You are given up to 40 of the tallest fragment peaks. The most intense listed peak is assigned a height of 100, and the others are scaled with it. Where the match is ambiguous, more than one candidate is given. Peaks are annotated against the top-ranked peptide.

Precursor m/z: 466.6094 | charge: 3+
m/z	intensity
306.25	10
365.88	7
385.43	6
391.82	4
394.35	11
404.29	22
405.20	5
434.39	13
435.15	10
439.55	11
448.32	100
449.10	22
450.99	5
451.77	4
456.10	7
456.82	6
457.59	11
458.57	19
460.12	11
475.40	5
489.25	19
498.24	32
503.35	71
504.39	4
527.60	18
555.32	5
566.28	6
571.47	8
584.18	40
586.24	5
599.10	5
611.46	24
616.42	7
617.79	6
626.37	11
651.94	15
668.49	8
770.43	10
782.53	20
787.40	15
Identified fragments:
404.29  y_4
503.35  y_5 +V
616.42  y_6 +L
365.88  y_7++ +N
787.40  y_8 +G
394.35  y_8++
450.99  y_9++ +I
611.46  b_5
306.25  b_5++
668.49  b_6 +G
782.53  b_7 +N
391.82  b_7++
448.32  b_8++ +L
555.32  b_10++ +VD
626.37  b_12++ +AA
770.43  y_8-NH3
439.55  b_8-H2O++
498.24  b_9++ or b_4
405.20  y_4 isotope
504.39  y_5 isotope
Sequence: RLDLIGNLVDAAK
Estimated probability: 99%
Modified residues: none; Precursor error: +1.8 ppm; Matched intensity: 62%; Bond coverage: 8 of 12; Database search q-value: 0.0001; Measured neutral mass: 1396.806 Da; Order not fixed by the main ion series: R1-L4

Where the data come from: The study covers Bathymodiolus thermophilus and Bathymodiolus azoricus. The sample: material: gill tissue. Enzymatic digestion was performed using trypsin. Fragments were measured at unit resolution, so match them within 0.5 m/z.